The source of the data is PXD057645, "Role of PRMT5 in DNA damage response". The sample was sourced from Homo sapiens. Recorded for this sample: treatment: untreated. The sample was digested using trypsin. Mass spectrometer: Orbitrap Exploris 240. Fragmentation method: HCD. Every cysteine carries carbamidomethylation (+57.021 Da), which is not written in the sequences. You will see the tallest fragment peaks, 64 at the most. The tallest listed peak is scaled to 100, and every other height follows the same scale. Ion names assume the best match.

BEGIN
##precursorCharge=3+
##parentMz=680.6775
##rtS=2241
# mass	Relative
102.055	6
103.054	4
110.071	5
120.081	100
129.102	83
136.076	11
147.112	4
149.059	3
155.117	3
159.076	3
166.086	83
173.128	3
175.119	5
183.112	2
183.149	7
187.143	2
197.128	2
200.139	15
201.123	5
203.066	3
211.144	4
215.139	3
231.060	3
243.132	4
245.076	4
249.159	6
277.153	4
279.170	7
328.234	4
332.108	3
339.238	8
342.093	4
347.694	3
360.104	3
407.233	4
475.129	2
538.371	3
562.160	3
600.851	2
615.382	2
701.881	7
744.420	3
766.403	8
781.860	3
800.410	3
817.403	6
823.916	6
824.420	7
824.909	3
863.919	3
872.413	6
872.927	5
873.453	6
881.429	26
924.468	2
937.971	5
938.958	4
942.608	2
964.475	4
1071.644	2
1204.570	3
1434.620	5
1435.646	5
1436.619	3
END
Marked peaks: y1 166.086, y2 279.170, b2 200.139, b3 328.234, b5 538.371, b8 942.608, b10^2 600.851, b12^2 701.881, b13^2 766.403, b14^2 823.916, b15^2 881.429, b16^2 937.971, b2-17 183.112, internal-PI-28 183.149, internal-SD 203.066, internal-PI 211.144, internal-LE-28 215.139, internal-DD 231.060, internal-LE 243.132, internal-DE 245.076, internal-YL-28 249.159, internal-YL 277.153, internal-ESD 332.108, internal-KPI 339.238, internal-DED-18 342.093, internal-DED 360.104, internal-DEDD 475.129, internal-PIKYL 615.382, E immonium 102.055, F immonium 120.081, Y immonium 136.076, b14^2 isotope 824.420
Candidates:
- AKKPIKYLEESDEDDLF 99%
Modified residues: none | Elemental formula: C92H142N20O32 | Calculated mass: 2039.0099 Da | Error: +0.4 ppm | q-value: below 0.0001 | From protein: DNA topoisomerase 2-alpha (TOP2A, P11388) | Protein positions: 1515-1531 | Measured neutral mass: 2039.011 Da